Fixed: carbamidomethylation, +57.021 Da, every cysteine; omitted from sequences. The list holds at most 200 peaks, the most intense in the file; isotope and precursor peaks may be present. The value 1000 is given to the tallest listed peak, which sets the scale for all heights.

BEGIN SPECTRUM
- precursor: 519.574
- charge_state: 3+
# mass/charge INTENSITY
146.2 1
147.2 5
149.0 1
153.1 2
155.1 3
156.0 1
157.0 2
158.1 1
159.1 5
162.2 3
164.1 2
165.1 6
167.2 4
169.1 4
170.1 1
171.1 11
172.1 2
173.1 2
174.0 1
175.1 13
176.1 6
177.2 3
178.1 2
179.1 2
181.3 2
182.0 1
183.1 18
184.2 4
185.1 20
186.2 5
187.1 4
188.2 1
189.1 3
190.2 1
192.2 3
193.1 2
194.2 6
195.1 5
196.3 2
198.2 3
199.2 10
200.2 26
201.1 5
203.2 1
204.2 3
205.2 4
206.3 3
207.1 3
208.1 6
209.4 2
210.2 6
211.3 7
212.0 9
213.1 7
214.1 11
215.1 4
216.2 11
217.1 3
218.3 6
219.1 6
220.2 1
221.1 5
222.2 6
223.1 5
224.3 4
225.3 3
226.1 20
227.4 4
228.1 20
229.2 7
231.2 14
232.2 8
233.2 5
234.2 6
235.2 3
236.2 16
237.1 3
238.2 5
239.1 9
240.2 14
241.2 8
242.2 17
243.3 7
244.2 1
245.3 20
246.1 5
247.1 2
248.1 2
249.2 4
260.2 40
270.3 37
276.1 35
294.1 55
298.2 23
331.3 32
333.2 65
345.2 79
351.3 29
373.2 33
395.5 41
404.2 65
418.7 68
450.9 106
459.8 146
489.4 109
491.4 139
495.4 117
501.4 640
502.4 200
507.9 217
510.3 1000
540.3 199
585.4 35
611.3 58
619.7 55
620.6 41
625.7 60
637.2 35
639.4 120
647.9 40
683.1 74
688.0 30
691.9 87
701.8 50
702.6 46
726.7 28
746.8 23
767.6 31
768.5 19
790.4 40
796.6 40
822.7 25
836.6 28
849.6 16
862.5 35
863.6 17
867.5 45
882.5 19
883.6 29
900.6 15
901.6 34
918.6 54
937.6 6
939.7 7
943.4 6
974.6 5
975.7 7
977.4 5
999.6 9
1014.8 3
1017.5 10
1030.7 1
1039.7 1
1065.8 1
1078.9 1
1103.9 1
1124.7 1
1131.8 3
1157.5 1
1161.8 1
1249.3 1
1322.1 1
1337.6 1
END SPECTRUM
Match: SSYHADEQVNEAAK[Label:13C(6)15N(2)]
Reliability: 99%
Competing matches: -
PTMs: a heavy SILAC label on K14
Formula: C58[13C]6H97N17[15N]2O26
Monoisotopic mass: 1555.6994 Da
Share of listed intensity explained: 17%
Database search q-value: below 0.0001
Taxon: Staphylococcus aureus
Order not fixed by the main ion series: Y3-D6, N10-A13
Assigned peaks: y5 540.3; y6 639.4; y7 767.6; y12++ 691.9; b6++ 331.3; b7 790.4; b8 918.6; b8++ 459.8; b13++ 701.8; b8-H2O++ 450.9; y7 isotope 768.5

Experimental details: In terms of species, the sample is from Staphylococcus aureus subsp. aureus str. Newman. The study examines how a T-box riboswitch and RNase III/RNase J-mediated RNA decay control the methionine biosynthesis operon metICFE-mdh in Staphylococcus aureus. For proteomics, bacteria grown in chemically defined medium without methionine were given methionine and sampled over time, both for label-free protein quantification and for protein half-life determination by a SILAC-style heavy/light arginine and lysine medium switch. Experimental condition: strain: Newman; material: cells; medium: chemically defined medium without methionine; treatment: methionine addition after methionine deprivation; dose: 10 mM methionine. Digestion: trypsin. Fragment masses are of low resolution, good to about 0.5 m/z.